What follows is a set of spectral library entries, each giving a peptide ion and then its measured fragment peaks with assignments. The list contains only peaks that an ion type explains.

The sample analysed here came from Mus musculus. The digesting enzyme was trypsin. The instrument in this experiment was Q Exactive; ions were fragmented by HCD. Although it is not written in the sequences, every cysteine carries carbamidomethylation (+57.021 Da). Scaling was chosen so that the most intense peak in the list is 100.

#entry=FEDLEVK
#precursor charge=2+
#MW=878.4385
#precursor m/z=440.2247
Peak m/z | INTENSITY | assignment
102.055 | 6 | imm. E
120.081 | 100 | imm. F
129.102 | 12 | y1-H2O
130.086 | 7 | y1-NH3
147.113 | 13 | y1
201.123 | 12 | int DL-CO
228.171 | 2 | y2-H2O
229.118 | 10 | int DL
243.133 | 3 | int LE
245.076 | 4 | int ED
246.181 | 16 | y2
249.123 | 19 | a2
277.117 | 4 | b2
340.149 | 3 | int EDL-H2O
357.212 | 5 | y3-H2O
358.161 | 14 | int EDL
375.224 | 3 | y3
392.146 | 3 | b3
487.203 | 4 | int EDLE
488.307 | 5 | y4
603.335 | 13 | y5
714.369 | 4 | y6-H2O
732.378 | 11 | y6
Confidence: 99%

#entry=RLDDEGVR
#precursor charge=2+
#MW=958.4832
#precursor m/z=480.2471
Peak m/z | INTENSITY | assignment
102.055 | 22 | imm. E
112.087 | 9 | imm. R-NH3
157.109 | 5 | y1-H2O
158.092 | 22 | y1-NH3
175.119 | 100 | y1
331.208 | 6 | y3
460.251 | 23 | y4
471.737 | 19 | parent-NH3 2+
500.247 | 8 | b4
575.277 | 8 | y5
686.308 | 10 | b6
803.390 | 7 | y7
Confidence: 99%

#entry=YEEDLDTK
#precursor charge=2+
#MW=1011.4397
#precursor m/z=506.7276
Peak m/z | INTENSITY | assignment
102.055 | 6 | imm. E
129.102 | 27 | y1-H2O
130.086 | 7 | y1-NH3
136.075 | 100 | imm. Y
147.113 | 15 | y1
217.082 | 2 | int DT
230.149 | 6 | y2-H2O
245.075 | 2 | int ED
248.160 | 26 | y2
265.117 | 29 | a2
293.112 | 6 | b2
344.143 | 2 | int DLD
363.186 | 8 | y3
476.270 | 7 | y4
591.292 | 7 | y5
702.325 | 5 | y6-H2O
720.342 | 13 | y6
831.372 | 2 | y7-H2O
849.376 | 11 | y7
Confidence: 99%